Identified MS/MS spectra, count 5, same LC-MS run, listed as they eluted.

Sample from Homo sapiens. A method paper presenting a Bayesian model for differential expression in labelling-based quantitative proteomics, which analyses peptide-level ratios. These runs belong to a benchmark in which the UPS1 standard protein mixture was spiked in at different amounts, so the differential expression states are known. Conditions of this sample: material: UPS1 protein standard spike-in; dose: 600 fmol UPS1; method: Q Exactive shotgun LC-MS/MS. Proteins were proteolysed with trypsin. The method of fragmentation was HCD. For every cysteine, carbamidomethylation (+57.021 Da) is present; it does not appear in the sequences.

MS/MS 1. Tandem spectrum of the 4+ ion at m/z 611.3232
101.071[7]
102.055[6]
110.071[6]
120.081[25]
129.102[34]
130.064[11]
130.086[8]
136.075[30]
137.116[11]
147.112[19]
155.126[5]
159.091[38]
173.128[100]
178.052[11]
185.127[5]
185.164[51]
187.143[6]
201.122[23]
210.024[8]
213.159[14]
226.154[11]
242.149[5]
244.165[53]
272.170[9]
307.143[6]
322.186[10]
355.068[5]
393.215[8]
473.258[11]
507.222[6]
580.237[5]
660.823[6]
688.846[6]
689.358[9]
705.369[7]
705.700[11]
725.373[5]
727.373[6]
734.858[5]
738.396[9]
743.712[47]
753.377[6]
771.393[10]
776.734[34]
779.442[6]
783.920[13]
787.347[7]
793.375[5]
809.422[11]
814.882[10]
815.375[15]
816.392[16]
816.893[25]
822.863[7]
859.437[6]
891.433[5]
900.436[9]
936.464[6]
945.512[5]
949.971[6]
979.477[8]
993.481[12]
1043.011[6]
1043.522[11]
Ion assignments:
101.07  immonium Q
129.10  y1-18
130.09  y1-17
147.11  y1
159.09  immonium W
185.16  a2
213.16  b2
226.15  y2-18
244.17  y2
689.36  y6
705.37  y17^3
705.70  y17^3 13C
743.71  y18^3
776.73  y19^3
783.92  b13^2
Peptide call: IVDQIRPDRQTLMWSATWPK as its M+1 isotope - very likely
Explained intensity: 40%
Backbone bonds with an ion: 7 of 19
Neutral mass: 2441.264 Da (M+1 peak)

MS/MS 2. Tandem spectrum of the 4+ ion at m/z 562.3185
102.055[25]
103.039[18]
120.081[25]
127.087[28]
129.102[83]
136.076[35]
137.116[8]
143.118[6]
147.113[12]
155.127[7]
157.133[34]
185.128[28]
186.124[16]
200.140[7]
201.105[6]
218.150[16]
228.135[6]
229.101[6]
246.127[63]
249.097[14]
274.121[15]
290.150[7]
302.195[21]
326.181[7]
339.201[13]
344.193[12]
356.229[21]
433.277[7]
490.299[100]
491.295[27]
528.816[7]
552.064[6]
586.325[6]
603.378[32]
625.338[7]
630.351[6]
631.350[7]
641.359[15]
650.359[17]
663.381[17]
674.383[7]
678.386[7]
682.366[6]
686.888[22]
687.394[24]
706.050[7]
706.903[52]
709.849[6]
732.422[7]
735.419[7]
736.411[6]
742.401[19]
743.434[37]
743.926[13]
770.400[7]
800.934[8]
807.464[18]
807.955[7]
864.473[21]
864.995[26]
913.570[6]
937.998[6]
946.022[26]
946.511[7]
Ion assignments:
102.06  immonium E
129.10  a1
136.08  immonium Y
147.11  y1
200.14  a2
218.15  y2
228.14  b2
302.20  y6^2
339.20  b3-17
344.19  int(GSKA)
356.23  b3
433.28  y4
490.30  y5
586.33  b14^3
603.38  y6
630.35  y11^2
678.39  y12-17^2
686.89  y12^2
687.39  y12^2 13C
732.42  y7
743.43  y13^2
807.46  y14^2
946.02  y16^2
Peptide call: [Carbamyl]-LAKYNQLLRIEEELGSKAK - very likely
Explained intensity: 47%
Backbone bonds with an ion: 12 of 18
Taxon: Homo sapiens
Neutral mass: 2245.245 Da

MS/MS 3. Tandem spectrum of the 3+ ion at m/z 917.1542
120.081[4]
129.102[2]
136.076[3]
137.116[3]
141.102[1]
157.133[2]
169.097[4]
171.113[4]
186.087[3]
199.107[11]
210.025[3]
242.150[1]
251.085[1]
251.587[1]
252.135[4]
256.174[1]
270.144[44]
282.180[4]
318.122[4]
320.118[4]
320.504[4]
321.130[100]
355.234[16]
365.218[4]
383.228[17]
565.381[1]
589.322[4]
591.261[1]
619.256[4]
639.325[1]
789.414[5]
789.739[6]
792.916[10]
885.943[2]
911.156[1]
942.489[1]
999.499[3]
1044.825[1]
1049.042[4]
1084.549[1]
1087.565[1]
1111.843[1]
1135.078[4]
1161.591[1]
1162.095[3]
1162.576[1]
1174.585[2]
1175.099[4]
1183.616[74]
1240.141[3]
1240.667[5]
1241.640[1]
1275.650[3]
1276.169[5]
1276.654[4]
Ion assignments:
141.10  int(PA-28)
169.10  int(PA)
171.11  a2
199.11  b2
242.15  a3
252.14  b3-18
270.14  b3
282.18  int(PAI)
355.23  a4
365.22  b4-18
383.23  b4
792.92  y16^2
885.94  y18^2
911.16  precursor-17^3
942.49  y19^2
999.50  y20^2
1049.04  y21^2
1084.55  y22^2
1135.08  y23^2
1175.10  y24-17^2
1183.62  y24^2
1240.14  y25^2
Peptide call: TPAIPTAVNLADSRTPAAAAAMNLASPR as its M+1 isotope - very likely
Explained intensity: 54%
Backbone bonds with an ion: 10 of 27
Taxon: Homo sapiens
Neutral mass: 2748.441 Da (M+1 peak)

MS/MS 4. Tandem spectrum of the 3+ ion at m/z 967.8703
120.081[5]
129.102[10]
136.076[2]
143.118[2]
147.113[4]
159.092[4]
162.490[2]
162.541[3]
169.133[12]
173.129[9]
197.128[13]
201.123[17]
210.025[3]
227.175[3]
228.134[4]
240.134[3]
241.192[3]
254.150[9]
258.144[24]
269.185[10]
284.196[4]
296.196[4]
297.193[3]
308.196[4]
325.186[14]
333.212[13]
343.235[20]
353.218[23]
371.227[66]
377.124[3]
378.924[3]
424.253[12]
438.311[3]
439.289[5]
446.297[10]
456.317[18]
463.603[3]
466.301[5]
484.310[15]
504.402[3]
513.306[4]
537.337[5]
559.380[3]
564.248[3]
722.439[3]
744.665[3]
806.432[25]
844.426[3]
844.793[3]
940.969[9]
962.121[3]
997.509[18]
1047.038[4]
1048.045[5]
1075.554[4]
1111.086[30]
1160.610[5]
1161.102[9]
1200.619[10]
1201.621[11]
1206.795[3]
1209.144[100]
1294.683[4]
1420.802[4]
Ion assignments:
129.10  y1-18
136.08  immonium Y
147.11  y1
169.13  int(PV-28)
173.13  a2
197.13  int(PV)
201.12  b2
227.18  int(II)
228.13  int(IN)
240.13  int(SLG-18)
254.15  int(PVG)
258.14  int(SLG)
284.20  int(LGL)
296.20  b3-18
325.19  int(PVGA)
333.21  y3
343.24  a4
353.22  b4-18
371.23  b4
424.25  int(PVGAV)
446.30  y4
456.32  a5
466.30  b5-18
484.31  b5
537.34  int(PVGAVI)
559.38  y5
722.44  y6
940.97  y17^2
997.51  y18^2
1047.04  y19^2
1111.09  y21^2
1160.61  y22^2
1161.10  y22^2 13C
1200.62  y23-17^2
1209.14  y23^2
1420.80  y13
Peptide call: ISLGLPVGAVINCADNTGAKNLYIISVK as its M+1 isotope - very likely
Explained intensity: 80%
Backbone bonds with an ion: 14 of 27
Taxon: Homo sapiens
Neutral mass: 2900.589 Da (M+1 peak)

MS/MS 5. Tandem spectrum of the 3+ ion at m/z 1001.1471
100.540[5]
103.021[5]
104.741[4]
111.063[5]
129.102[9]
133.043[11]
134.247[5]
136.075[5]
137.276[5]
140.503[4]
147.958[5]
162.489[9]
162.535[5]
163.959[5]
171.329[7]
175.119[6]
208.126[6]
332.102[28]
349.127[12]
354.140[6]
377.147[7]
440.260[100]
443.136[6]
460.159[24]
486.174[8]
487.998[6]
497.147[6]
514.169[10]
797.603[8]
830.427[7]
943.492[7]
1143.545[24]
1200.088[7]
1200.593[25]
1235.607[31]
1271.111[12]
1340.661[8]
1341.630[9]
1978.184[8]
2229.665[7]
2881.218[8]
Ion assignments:
133.04  a1
136.08  immonium Y
175.12  y1
332.10  b3
440.26  y4
443.14  b4-17
460.16  b4
514.17  b5-17
830.43  y7
943.49  y8
1143.55  y19^2
1200.09  y20^2
1200.59  y20^2 13C
1235.61  y21^2
1340.66  y11
Peptide call: CGNQAAIMELDDTLKYSFLQFDPAPR as its M+1 isotope - very likely
Explained intensity: 63%
Backbone bonds with an ion: 10 of 25
Neutral mass: 3000.419 Da (M+1 peak)